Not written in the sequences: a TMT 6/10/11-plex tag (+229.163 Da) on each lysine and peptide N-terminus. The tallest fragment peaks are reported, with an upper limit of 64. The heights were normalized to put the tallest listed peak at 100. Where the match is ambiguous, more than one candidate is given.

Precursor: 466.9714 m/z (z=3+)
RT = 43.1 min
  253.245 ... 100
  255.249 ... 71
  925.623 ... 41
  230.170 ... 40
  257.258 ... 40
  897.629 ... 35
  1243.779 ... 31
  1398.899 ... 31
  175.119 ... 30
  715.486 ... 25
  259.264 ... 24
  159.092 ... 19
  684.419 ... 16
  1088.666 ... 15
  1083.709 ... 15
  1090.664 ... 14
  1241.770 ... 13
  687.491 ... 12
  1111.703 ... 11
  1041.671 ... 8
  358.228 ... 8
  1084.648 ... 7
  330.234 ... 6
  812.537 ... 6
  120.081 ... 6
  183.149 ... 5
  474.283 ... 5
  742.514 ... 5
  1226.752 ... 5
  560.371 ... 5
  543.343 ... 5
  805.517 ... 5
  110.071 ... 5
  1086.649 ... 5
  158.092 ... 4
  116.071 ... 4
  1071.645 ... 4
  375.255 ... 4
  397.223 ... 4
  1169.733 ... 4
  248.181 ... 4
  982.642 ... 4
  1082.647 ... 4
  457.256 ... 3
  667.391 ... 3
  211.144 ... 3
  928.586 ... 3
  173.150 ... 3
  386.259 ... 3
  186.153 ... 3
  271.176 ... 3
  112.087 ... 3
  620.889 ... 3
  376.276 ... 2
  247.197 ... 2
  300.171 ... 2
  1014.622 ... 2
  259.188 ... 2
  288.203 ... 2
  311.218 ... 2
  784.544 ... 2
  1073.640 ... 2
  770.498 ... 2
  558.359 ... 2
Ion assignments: 175.119 = y1 +R, 288.203 = y2 +L, 474.283 = y3 +W, 684.419 = y5 +PI, 1041.671 = y6 +K, 358.228 = b1 +Q, 715.486 = b2 +K, 812.537 = b3 +P, 925.623 = b4 +I, 1111.703 = b5 +W, 158.092 = y1-NH3, 271.176 = y2-NH3, 457.256 = y3-NH3, 667.391 = y5-NH3, 330.234 = a1, 687.491 = a2, 784.544 = a3, 897.629 = a4, 1083.709 = a5, 1398.899 = prec, 397.223 = internal PIW, 112.087 = imm(R-NH3), 159.092 = imm(W), 230.170 = cleaved tag
Best match: QKPIWLR (prob. 99%)
Chemical formula: C61[13C]8H113N15[15N]2O13
Error: +0.8 ppm
Backbone bonds with an ion: 6 of 6
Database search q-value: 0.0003
Observed mass: 1397.892 Da
Residues the ladder does not order: none

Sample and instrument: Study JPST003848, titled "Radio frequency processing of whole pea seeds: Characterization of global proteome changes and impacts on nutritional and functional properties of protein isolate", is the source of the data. The sample was sourced from Lathyrus oleraceus subsp. oleraceus. Conditions of this sample: material: seed protein isolate. Proteolysis: trypsin. Instrument: Q Exactive.